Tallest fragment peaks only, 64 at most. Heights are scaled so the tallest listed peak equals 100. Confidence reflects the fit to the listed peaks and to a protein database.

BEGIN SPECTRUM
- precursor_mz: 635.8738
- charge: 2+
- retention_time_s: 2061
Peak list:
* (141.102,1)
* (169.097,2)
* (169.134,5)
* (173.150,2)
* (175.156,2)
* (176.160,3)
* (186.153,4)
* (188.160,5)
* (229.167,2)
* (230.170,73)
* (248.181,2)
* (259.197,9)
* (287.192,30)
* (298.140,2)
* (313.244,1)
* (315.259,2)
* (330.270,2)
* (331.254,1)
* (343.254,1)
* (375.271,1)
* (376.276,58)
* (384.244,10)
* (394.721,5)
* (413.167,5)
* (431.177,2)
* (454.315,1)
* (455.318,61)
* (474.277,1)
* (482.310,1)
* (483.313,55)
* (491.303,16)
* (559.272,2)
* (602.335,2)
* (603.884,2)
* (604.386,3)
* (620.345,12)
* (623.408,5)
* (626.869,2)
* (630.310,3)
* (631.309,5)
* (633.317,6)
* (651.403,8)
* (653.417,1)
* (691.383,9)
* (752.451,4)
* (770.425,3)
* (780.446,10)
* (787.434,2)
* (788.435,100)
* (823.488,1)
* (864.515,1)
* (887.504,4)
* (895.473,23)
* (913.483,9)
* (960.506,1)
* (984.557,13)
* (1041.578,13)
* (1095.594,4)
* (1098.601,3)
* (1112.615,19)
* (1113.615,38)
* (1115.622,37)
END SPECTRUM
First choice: (+229.16)-GPVPAEDK(+229.16) [very strong, 99%]
Formula: C51[13C]8H97N11[15N]2O17 | Precursor error: -0.3 ppm | Matched intensity: 74% | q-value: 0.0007 | Protein: Transmembrane protein 120 homolog (CG32795, Q9U1M2) | Location: 64-71 | Protein's organism: Drosophila melanogaster
Interpreted peaks:
- int. PA-CO, 141.102
- int. PA, 169.097
- intact tag, 230.170
- a1, 259.197
- b1, 287.192
- int. PAE, 298.140
- y1, 376.276
- b2, 384.244
- y5²⁺, 394.721
- int. PAED, 413.167
- a3, 455.318
- y2-NH3, 474.277
- b3, 483.313
- y2, 491.303
- y3-H2O, 602.335
- y3, 620.345
- a5, 623.408
- parent-H2O²⁺, 626.869
- b5, 651.403
- y4, 691.383
- a6, 752.451
- y5-H2O, 770.425
- b6, 780.446
- y5, 788.435
- y6, 887.504
- b7, 895.473
- y7, 984.557

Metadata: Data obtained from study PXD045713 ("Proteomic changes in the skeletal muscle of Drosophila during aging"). The biological material was derived from Drosophila melanogaster. The sample: run type: fraction series; strain: w1118; material: thorax (skeletal muscle), male; mixed conditions: age 1 week and 8 weeks; fraction: 7. For digestion, trypsin was used. Spectra were acquired by HCD fragmentation; the instrument was Orbitrap Fusion.